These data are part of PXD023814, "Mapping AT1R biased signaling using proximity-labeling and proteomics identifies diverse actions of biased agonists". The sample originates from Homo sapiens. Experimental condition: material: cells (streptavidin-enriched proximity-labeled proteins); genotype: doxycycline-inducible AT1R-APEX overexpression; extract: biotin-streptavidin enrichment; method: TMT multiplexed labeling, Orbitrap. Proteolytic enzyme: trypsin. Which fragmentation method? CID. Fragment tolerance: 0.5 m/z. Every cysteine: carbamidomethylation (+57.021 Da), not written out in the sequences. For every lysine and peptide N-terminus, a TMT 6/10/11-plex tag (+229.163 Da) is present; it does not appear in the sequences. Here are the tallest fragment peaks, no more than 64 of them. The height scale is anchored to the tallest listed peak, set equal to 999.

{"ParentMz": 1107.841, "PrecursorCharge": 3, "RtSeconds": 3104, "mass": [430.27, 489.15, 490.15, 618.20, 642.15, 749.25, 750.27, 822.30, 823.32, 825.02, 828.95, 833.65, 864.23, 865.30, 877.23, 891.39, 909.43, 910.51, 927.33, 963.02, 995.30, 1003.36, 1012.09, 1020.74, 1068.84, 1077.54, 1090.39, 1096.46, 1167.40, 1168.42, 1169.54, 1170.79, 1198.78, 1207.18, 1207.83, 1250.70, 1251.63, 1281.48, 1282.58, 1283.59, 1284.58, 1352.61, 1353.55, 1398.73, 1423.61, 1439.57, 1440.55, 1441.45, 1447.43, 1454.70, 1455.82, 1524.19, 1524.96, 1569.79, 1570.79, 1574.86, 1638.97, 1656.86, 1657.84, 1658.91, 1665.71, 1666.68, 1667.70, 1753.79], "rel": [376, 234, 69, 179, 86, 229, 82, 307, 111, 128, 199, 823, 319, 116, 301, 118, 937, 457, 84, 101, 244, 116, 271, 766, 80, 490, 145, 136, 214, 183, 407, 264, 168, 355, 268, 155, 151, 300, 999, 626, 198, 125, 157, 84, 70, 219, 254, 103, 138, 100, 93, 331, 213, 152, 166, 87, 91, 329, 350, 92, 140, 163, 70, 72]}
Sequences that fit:
#1 VTPPPTSPYLN(deam)GDSPESANGDMDMENVTR, moderate
#2 VTPPPTSPYLNGDSPESAN(deam)GDMDMENVTR, very low
The peaks do not settle the modification site.
Observed mass: 3320.501 Da
Annotation, assuming the first: 430.27 b2, 489.15 y4, 490.15 y4 isotope, 618.20 y5, 749.25 y6, 750.27 y6 isotope, 822.30 b6, 823.32 b6 isotope, 828.95 b14++, 833.65 y15++, 864.23 y7, 865.30 y7 isotope, 877.23 y16++ or b15++, 891.39 b7-H2O, 909.43 b7, 910.51 b7 isotope, 963.02 y18++, 995.30 y8, 1012.09 b18-H2O++ or y19-NH3++, 1020.74 y19++ or b18++, 1167.40 y10, 1168.42 y10 isotope, 1169.54 b9, 1207.18 y22++, 1250.70 y23++, 1281.48 y11, 1282.58 b10, 1283.59 b10 isotope, 1352.61 y12 or b24++, 1439.57 y13, 1454.70 b12, 1455.82 b12 isotope, 1569.79 b13, 1570.79 b13 isotope, 1656.86 b14, 1657.84 b14 isotope, 1665.71 y15, 1666.68 y15 isotope, 1753.79 b15